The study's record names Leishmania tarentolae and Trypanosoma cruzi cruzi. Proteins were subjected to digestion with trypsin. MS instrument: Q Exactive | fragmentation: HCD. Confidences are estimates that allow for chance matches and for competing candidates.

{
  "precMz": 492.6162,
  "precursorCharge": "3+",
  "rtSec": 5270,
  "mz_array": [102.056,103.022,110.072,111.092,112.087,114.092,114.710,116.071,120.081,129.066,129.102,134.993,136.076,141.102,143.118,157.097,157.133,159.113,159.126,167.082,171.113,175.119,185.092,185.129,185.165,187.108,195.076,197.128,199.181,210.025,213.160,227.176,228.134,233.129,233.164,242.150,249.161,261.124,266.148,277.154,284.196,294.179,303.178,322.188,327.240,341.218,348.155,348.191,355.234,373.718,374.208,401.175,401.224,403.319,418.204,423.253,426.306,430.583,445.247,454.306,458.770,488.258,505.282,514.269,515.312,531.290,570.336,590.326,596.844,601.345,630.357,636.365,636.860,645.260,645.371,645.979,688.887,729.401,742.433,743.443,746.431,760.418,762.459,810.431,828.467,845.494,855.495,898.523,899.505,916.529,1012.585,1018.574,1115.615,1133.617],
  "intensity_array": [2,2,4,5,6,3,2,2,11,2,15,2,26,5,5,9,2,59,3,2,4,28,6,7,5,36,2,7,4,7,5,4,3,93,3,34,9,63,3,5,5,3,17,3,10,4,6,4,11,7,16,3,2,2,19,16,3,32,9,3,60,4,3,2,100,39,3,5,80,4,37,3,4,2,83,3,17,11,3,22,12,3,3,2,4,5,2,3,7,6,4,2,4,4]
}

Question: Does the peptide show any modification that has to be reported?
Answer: No, there is none to report.

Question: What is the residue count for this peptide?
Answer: Number of residues: 14.

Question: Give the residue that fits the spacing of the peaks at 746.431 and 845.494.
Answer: The gap equals 99.063 and corresponds to valine (V), which has a residue mass of 99.068.

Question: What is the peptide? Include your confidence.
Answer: VSPYIAVGALSSRR (prob. 99%)

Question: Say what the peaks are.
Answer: 112.087 = imm. R-17, 129.066 = internal GA, 129.102 = internal VG-28, 136.076 = imm. Y, 143.118 = internal AV-28, 157.097 = internal VG, 157.133 = internal IA-28, 159.113 = a2, 167.082 = internal SP-18, 171.113 = internal AV, 175.119 = y1, 185.092 = internal SP, 185.129 = internal IA, 187.108 = b2, 228.134 = internal AVG, 233.129 = internal PY-28, 242.150 = internal GAL, 249.161 = internal YI-28, 261.124 = internal PY, 266.148 = b3-18, 277.154 = internal YI, 284.196 = internal IAV, 341.218 = internal IAVG, 348.155 = internal SPY, 348.191 = internal YIA, 373.718 = y7(2+), 374.208 = internal PYI, 401.224 = y3-17, 423.253 = y8(2+), 430.583 = y12(3+), 445.247 = internal PYIA, 458.770 = y9(2+), 488.258 = y4-17, 505.282 = y4, 515.312 = y10(2+), 596.844 = y11(2+), 601.345 = y5-17, 636.365 = y12-18(2+), 636.860 = y12-17(2+), 645.371 = y12(2+), 688.887 = y13(2+), 729.401 = y7-17, 746.431 = y7, 828.467 = y8-17, 845.494 = y8, 898.523 = y9-18, 899.505 = y9-17, 916.529 = y9, 1012.585 = y10-17